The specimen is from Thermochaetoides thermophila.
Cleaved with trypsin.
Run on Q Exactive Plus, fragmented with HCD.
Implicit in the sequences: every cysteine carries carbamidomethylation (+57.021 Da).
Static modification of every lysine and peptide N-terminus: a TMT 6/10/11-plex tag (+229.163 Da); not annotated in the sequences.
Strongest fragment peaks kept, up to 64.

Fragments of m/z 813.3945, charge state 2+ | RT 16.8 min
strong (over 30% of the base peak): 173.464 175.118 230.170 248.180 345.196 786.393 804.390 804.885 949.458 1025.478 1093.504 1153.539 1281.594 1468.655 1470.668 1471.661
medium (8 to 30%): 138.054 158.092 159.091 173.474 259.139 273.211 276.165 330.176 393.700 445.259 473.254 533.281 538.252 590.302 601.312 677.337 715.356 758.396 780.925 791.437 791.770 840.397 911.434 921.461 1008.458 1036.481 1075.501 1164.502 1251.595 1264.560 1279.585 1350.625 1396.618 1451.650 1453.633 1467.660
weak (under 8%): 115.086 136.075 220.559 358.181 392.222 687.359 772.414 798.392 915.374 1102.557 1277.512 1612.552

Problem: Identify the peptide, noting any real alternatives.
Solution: DQQNAYSGWATR - 0.99

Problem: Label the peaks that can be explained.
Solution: 804.885: parent-NH3(2+), 1281.594: y11, 345.196: b1, 230.170: whole tag, 1093.504: b8, 175.118: y1, 804.390: parent-H2O(2+), 786.393: b5, 949.458: b6, 1153.539: y10, 1025.478: y9, 601.312: b3, 715.356: b4, 159.091: Imm-W, 1036.481: b7, 677.337: y6, 473.254: b2, 911.434: y8, 1279.585: b9, 840.397: y7, 590.302: y5, 1251.595: a9, 1264.560: y11-NH3, 259.139: y2-NH3, 1350.625: b10, 758.396: a5, 1075.501: b8-H2O, 445.259: a2, 330.176: y3-NH3, 276.165: y2, 533.281: y4, 158.092: y1-NH3, 921.461: a6, 1008.458: y9-NH3, 136.075: Imm-Y, 687.359: a4

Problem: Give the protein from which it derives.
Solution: Autophagy-related protein 101 (CTHT_0023220, G0S4R1, Chaetomium thermophilum), residues 207 to 218.

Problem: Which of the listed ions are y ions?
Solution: y1, y2, y4, y5, y6, y7, y8, y9, y10 and y11.

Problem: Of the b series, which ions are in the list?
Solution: b1, b2, b3, b4, b5, b6, b7, b8, b9 and b10.

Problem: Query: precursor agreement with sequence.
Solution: By calculation the m/z is 813.3971, which means an error of -3.2 ppm.